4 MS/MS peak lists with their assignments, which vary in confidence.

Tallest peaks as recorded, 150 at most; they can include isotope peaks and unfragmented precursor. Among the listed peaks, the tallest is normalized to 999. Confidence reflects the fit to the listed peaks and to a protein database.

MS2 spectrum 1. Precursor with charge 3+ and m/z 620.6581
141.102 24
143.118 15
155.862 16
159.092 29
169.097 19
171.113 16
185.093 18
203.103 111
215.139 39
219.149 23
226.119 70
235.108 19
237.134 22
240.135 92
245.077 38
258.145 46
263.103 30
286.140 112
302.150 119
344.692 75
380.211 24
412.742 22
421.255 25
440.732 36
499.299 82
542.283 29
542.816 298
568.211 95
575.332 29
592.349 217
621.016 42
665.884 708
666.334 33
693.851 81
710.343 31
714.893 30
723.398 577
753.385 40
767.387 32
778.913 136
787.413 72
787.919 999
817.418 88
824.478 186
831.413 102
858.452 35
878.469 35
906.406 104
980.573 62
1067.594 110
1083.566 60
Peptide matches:
#1 DGIEDFVSGVPRAARTLG, probable, 90%
Matched peaks: 171.113 [y2-H2O]; 215.139 [internal-TL]; 235.108 [internal-DF-CO]; 245.077 [internal-ED]; 258.145 [a3]; 263.103 [internal-DF]; 286.140 [b3]; 412.742 [y8-NH3 2+]; 421.255 [y8 2+]; 499.299 [y10 2+]; 542.816 [y11 2+]; 592.349 [y12 2+]; 665.884 [y13 2+]; 723.398 [y14 2+]; 778.913 [y15-H2O 2+]; 787.919 [y15 2+]; 824.478 [y8-NH3]; 980.573 [y10-NH3]; 1067.594 [y11-NH3]

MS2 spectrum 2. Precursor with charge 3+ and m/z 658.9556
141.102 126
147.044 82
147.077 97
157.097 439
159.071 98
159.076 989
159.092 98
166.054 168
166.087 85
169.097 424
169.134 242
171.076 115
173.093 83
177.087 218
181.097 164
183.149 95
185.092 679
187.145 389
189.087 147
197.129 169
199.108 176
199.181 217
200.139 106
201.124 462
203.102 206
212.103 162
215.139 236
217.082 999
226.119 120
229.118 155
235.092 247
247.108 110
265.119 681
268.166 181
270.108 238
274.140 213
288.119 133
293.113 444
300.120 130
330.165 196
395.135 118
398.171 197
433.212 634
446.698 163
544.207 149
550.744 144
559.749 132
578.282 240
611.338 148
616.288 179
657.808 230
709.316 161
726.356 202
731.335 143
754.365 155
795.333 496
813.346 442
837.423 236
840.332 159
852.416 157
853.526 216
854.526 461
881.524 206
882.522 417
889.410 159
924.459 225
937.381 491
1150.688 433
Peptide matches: not identified

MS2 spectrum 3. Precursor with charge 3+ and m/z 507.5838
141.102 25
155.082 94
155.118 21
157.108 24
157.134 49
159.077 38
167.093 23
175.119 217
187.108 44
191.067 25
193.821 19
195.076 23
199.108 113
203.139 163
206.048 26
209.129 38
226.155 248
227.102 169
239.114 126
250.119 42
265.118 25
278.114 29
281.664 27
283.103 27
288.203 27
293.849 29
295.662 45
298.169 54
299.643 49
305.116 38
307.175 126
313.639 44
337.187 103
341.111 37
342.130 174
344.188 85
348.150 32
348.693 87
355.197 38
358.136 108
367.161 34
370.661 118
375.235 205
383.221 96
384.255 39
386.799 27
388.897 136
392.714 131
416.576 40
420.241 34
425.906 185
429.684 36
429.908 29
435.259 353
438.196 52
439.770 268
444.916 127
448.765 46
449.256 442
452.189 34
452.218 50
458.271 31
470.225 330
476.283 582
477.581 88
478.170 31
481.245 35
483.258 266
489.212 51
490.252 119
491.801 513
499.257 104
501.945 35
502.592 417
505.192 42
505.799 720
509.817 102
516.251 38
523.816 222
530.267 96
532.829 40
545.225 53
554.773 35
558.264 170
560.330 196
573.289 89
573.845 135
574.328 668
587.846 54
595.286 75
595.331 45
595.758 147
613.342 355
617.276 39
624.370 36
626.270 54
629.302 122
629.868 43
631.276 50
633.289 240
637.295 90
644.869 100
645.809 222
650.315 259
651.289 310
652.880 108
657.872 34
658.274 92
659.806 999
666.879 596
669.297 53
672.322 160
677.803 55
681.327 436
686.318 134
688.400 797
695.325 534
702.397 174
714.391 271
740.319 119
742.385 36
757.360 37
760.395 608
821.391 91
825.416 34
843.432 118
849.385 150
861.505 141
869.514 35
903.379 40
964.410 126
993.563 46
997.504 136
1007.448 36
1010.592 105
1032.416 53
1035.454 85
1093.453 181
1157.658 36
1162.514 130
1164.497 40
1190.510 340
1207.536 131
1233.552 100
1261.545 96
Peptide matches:
#1 KPEDYQGGRTGEAI, confident, 99%
Matched peaks: 203.139 [y2]; 209.129 [b2-NH3]; 226.155 [b2]; 227.102 [b4-NH3 2+]; 337.187 [b3-H2O]; 342.130 [internal-PED]; 355.197 [b3]; 429.684 [b8-NH3 2+]; 438.196 [b8 2+]; 452.218 [b4-H2O]; 470.225 [b4]; 490.252 [y5]; 505.192 [internal-PEDY]; 516.251 [b9 2+]; 558.264 [b10-NH3 2+]; 595.286 [b11 2+]; 633.289 [b5]; 651.289 [b12-NH3 2+]; 659.806 [b12 2+]; 686.318 [b13-H2O 2+]; 695.325 [b13 2+]; 742.385 [y8-H2O]; 760.395 [y8]

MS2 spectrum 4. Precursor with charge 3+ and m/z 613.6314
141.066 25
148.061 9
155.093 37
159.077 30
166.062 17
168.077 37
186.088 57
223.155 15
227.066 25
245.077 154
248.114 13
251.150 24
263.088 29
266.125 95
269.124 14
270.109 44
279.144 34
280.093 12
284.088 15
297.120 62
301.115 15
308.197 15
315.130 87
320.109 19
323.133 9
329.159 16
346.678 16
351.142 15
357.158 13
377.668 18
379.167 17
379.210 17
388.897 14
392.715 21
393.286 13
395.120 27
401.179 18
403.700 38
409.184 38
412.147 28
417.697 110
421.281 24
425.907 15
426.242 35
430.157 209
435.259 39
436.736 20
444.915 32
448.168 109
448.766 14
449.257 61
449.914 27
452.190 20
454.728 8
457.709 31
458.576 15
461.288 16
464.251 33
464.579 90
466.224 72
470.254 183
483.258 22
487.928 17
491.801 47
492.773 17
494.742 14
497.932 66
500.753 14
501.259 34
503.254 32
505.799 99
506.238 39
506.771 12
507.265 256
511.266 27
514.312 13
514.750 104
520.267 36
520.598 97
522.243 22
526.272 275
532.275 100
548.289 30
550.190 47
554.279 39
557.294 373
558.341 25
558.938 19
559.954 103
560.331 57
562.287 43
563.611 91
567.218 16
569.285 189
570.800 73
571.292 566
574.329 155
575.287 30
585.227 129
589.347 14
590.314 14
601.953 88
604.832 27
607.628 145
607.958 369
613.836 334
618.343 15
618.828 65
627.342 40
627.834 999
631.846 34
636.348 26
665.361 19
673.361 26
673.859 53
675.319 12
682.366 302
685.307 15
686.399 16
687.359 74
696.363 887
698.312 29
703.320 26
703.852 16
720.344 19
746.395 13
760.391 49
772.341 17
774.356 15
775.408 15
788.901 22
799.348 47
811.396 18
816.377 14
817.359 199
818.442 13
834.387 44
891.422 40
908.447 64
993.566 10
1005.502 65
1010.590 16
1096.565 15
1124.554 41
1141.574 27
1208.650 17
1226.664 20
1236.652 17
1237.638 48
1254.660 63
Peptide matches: no peptide assigned

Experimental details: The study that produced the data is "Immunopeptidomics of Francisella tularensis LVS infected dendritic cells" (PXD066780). No protease step here; the peptides were measured undigested. MS used: Q Exactive.